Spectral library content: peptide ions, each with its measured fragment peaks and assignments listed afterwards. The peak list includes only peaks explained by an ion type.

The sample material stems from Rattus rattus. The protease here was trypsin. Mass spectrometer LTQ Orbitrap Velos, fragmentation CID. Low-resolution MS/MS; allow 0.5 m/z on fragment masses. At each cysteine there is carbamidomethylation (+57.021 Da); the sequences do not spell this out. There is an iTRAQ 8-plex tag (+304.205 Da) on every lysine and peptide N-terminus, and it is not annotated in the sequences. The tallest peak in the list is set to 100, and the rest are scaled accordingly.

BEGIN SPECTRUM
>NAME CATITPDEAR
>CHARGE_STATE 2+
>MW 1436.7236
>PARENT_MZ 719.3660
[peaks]
> 246.21 50 y2
> 375.30 69 y3
> 376.32 17 y3 13C
> 465.31 53 b1
> 536.36 26 b2
> 570.26 12 y5-NH3
> 587.33 52 y5
> 588.34 14 y5 13C
> 619.35 36 b3-H2O
> 637.37 36 b3
> 688.43 74 y6
> 689.46 20 y6 13C
> 732.57 19 b4-H2O
> 750.48 36 b4
> 751.54 19 b4 13C
> 801.54 46 y7
> 802.65 17 y7 13C
> 833.51 30 b5-H2O
> 851.55 42 b5
> 852.70 13 b5 13C
> 902.49 74 y8
> 903.56 22 y8 13C
> 973.61 100 y9
> 974.63 39 y9 13C
> 1063.60 52 b7
> 1064.67 24 b7 13C
> 1192.57 37 b8
> 1193.60 24 b8 13C
END SPECTRUM
Conf.: 0.99

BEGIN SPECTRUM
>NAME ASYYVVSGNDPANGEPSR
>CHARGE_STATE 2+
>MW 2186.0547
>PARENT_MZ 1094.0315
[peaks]
> 359.29 5 y3
> 376.33 6 b1
> 445.30 2 b2-H2O
> 463.38 3 b2
> 545.35 2 y5
> 598.38 1 a3
> 608.41 5 b3-H2O
> 626.33 7 b3
> 659.44 1 y6
> 789.48 16 b4
> 790.50 5 b4 13C
> 809.51 4 y8-H2O
> 810.49 6 y8-NH3
> 811.50 2 y8-NH3 13C
> 827.49 100 y8
> 828.49 37 y8 13C
> 860.45 2 a5
> 888.54 23 b5
> 889.55 8 b5 13C
> 987.64 16 b6
> 988.72 9 b6 13C
> 1183.57 2 y12-NH3
> 1200.54 18 y12
> 1201.57 10 y12 13C
> 1245.73 4 b9
> 1246.68 1 b9 13C
> 1299.58 11 y13
> 1300.60 9 y13 13C
> 1342.78 2 b10-H2O
> 1343.67 3 b10-NH3
> 1344.70 1 b10-NH3 13C
> 1360.69 49 b10
> 1361.65 28 b10 13C
> 1398.69 9 y14
> 1399.65 6 y14 13C
> 1561.72 5 y15
> 1562.69 5 y15 13C
> 1724.78 3 y16
> 1828.83 5 b15
> 1829.86 5 b15 13C
END SPECTRUM
Conf.: 0.99

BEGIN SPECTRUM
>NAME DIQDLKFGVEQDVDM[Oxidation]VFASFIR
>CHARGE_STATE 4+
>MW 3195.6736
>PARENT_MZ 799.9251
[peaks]
> 288.25 9 y2
> 420.33 7 b1
> 435.38 14 y3
> 522.26 35 y4
> 523.28 8 y4 13C
> 576.42 5 y5-NH3
> 593.38 46 y5
> 594.44 9 y5 13C
> 661.61 49 b6^2
> 740.47 100 y6
> 741.46 42 y6 13C
> 763.44 10 b8^2
> 776.50 6 b4
> 813.20 41 b9^2
> 839.50 25 y7
> 840.61 11 y7 13C
> 877.79 20 b10^2
> 889.67 8 b5
> 941.68 12 b11^2
> 986.63 7 y8
> 999.25 34 b12^2
> 1048.94 46 b13^2
> 1101.63 20 y9
> 1102.67 13 y9 13C
> 1106.36 20 b14^2
> 1220.31 5 b16-H2O^2
> 1229.33 21 b16^2
END SPECTRUM
Conf.: 0.99

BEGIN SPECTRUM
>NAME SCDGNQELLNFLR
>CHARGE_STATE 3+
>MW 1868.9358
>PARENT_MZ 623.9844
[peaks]
> 288.27 9 y2
> 388.29 9 y6^2
> 392.32 9 b1
> 435.35 23 y3
> 475.08 17 b6-H2O^2
> 483.93 30 b6^2
> 516.86 7 y8^2
> 531.38 8 y4-H2O
> 548.07 97 b7^2
> 549.29 100 y4
> 550.40 5 y4 13C
> 552.39 8 b2
> 661.40 27 b9^2
> 662.45 82 y5
> 663.53 7 y5 13C
> 667.38 5 b3
> 775.57 59 y6
> 792.08 44 b11^2
> 848.53 15 b12^2
> 904.61 36 y7
> 905.64 5 y7 13C
> 966.63 5 b6
> 1032.73 5 y8
> 1078.47 8 b7-NH3
> 1095.49 20 b7
> 1208.69 6 b8
END SPECTRUM
Conf.: 0.99

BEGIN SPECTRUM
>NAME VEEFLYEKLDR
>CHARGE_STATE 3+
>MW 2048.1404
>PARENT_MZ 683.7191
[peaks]
> 376.41 7 a1
> 403.31 8 y3
> 404.32 29 b1
> 405.33 5 b1 13C
> 418.40 13 y4^2
> 533.30 21 b2
> 564.41 12 y6^2
> 620.98 12 y7^2
> 634.35 5 a3
> 694.27 11 y8^2
> 750.04 6 y9-H2O^2
> 758.94 10 y9^2
> 809.51 27 b4
> 810.58 7 b4 13C
> 814.59 6 y10-H2O^2
> 823.72 42 y10^2
> 835.59 13 y4
> 836.68 6 y4 13C
> 880.47 7 b9^2
> 922.59 21 b5
> 923.64 11 b5 13C
> 938.26 100 b10^2
> 964.66 10 y5
> 965.66 5 y5 13C
> 1085.64 6 b6
> 1127.66 13 y6
> 1128.69 5 y6 13C
> 1214.69 8 b7
> 1240.65 5 y7
END SPECTRUM
Conf.: 0.99